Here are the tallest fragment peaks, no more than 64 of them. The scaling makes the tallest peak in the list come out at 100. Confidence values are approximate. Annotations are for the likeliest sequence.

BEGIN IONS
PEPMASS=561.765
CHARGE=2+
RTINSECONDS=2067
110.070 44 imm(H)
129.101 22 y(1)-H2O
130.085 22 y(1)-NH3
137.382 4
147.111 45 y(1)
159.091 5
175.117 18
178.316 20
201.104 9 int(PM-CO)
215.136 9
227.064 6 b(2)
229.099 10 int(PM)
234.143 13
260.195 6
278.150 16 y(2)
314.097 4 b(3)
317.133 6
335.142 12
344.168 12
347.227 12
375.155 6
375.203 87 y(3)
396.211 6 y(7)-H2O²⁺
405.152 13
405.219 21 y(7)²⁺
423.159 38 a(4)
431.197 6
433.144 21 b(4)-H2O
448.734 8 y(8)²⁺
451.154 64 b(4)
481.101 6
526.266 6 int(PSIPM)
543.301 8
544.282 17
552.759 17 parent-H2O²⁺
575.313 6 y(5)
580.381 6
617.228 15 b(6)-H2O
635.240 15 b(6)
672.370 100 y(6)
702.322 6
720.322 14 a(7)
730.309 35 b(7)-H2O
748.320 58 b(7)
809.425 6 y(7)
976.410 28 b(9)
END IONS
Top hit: EN(-nh3)SHPSIPMK
ID confidence: 75%

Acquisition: The study covers Yarrowia lipolytica and Rhodotorula toruloides. Experimental condition: strain: IFO0880; material: cells; method: label-free data-dependent acquisition, Orbitrap Fusion Lumos. Enzyme: trypsin. Fragmentation | HCD.